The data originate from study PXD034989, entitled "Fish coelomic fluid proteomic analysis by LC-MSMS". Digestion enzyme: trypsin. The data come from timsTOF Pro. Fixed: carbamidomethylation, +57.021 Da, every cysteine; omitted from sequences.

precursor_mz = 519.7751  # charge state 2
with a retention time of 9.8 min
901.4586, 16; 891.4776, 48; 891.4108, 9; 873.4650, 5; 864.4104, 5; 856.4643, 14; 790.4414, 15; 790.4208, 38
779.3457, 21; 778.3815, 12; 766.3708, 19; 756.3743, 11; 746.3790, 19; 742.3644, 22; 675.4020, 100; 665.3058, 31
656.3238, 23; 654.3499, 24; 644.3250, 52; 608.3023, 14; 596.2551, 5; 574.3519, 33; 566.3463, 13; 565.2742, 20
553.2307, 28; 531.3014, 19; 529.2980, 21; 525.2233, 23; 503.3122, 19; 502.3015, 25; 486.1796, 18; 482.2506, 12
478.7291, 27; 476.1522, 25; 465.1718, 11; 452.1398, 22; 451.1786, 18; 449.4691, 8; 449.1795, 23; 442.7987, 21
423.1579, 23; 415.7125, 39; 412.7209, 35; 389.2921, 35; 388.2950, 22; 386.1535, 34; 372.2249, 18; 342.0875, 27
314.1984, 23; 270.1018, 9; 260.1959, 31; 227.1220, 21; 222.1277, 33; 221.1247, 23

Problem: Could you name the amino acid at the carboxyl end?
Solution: The residue is lysine (K).

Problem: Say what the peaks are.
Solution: 675.40 [y6], 891.48 [y8], 790.42 [y7], 574.35 [y5], 260.20 [y2], 221.12 [a2], 388.30 [y3], 779.35 [b7], 503.31 [y4], 873.47 [y8-H2O]

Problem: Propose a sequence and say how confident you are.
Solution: FTDTADKIK
Confidence: 99%

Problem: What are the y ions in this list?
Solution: y2, y3, y4, y5, y6, y7 and y8.

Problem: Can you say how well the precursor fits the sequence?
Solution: Expected m/z 519.7769; deviation -3.5 ppm.

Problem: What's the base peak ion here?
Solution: The peak at m/z 675.4020 belongs to y6, i.e. the last 6 residues (TADKIK), charge 1+.

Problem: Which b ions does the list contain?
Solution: b7.